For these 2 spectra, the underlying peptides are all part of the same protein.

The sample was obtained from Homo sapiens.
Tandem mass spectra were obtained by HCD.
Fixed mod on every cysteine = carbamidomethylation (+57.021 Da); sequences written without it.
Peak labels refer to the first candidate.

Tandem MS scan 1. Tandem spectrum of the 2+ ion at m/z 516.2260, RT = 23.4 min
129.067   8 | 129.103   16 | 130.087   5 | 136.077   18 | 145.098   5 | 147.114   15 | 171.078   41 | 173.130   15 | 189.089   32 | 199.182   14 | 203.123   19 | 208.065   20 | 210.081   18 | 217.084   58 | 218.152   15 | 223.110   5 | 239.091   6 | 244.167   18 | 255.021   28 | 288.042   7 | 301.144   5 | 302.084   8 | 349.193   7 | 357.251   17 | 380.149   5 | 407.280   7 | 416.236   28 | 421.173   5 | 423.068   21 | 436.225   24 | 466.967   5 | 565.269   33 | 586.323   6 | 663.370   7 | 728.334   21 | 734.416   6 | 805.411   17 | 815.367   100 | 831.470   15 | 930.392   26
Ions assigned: 147.114 [y1 +K], 218.152 [y2 +A], 349.193 [y3 +M], 436.225 [y4 +S], 565.269 [y5 +E], 728.334 [y6 +Y], 815.367 [y7 +S], 930.392 [y8 +D], 217.084 [b2 +TD], 129.103 [y1-H2O], 130.087 [y1-NH3], 189.089 [a2], 380.149 [SYE internal], 136.077 [immonium Y]
Top hit: TDSYESMAK
Assignment confidence: secure

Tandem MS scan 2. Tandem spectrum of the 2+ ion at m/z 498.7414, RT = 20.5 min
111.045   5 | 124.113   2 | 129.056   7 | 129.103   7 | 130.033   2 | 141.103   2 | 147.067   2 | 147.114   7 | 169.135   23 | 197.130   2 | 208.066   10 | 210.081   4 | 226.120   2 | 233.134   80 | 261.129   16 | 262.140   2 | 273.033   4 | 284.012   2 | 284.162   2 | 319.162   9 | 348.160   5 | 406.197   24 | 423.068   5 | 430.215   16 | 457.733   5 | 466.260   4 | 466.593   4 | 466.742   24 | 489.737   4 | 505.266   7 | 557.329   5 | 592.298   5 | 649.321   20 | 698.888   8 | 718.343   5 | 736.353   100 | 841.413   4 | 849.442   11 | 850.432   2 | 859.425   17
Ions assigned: 147.114 [y1 +K], 262.140 [y2 +D], 319.162 [y3 +G], 406.197 [y4 +S], 505.266 [y5 +V], 592.298 [y6 +S], 649.321 [y7 +G], 736.353 [y8 +S], 849.442 [y9 +I], 261.129 [b2 +M[+15.9949]I], 348.160 [b3 +S], 129.103 [y1-H2O], 718.343 [y8-H2O], 197.130 [b2-CH4SO], 284.162 [b3-CH4SO], 233.134 [a2], 466.742 [prec-CH4SO++], 489.737 [prec-H2O++]
Top hit: M[+15.9949]ISGSVSGDK
Assignment confidence: secure

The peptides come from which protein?
Zinc finger protein Pegasus (IKZF5, Q9H5V7).

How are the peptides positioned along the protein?
MISGSVSGDK (28-37), TDSYESMAK (224-232).

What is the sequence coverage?
In residues: 19 of 419, or 5%.